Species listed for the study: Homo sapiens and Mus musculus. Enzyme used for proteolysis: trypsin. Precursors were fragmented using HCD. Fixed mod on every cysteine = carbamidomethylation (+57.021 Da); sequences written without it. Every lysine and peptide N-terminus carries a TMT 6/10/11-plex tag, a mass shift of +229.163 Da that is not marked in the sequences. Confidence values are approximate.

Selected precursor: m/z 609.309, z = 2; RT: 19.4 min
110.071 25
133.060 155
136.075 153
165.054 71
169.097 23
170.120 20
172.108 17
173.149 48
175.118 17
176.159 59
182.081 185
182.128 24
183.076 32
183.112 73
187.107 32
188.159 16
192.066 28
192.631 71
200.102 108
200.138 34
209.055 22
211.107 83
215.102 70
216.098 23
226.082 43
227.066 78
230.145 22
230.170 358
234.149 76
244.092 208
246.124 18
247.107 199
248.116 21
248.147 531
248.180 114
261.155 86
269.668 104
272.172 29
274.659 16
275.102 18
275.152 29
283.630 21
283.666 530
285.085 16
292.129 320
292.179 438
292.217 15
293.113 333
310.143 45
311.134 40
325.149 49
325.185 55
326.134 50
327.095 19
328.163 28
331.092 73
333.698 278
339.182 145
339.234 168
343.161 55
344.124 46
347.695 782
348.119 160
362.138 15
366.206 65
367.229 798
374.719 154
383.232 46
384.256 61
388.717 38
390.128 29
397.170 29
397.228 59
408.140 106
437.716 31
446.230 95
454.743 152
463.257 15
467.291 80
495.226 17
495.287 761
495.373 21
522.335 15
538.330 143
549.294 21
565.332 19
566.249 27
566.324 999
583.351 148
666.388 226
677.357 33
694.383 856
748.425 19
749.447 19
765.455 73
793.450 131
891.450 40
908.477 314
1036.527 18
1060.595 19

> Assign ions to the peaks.
110.07,imm(H)
136.08,imm(Y)
172.11,internal-QA-CO
182.08,y1
187.11,internal-VD-CO
200.10,internal-QA
215.10,internal-VD
216.10,internal-DQ-CO
230.17,whole tag
244.09,internal-DQ
292.13,y2-H2O
293.11,y2-NH3
310.14,y2
328.16,internal-QAQ
339.18,b4-NH3 2+
339.23,a1
343.16,internal-QVD
347.70,b4 2+
367.23,b1
388.72,b5-NH3 2+
397.23,b5 2+
408.14,y3-NH3
446.23,b6-NH3 2+
454.74,b6 2+
467.29,a2
495.29,b2
538.33,a3
549.29,b3-NH3
566.32,b3
666.39,a4
677.36,b4-NH3
694.38,b4
765.46,a5
793.45,b5
891.45,b6-NH3
908.48,b6
1036.53,b7

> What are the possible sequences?
HQAQVDQY
Match probability: 0.99

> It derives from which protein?
Reticulon-1 (Rtn1, Q8K0T0, Mus musculus), residues 746 to 753.

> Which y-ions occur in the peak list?
y1 and y2.

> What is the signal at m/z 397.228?
The annotation at m/z 397.228 is b5 2+, which stands for the first 5 residues (HQAQV), charge 2+.

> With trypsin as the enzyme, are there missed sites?
No missed sites.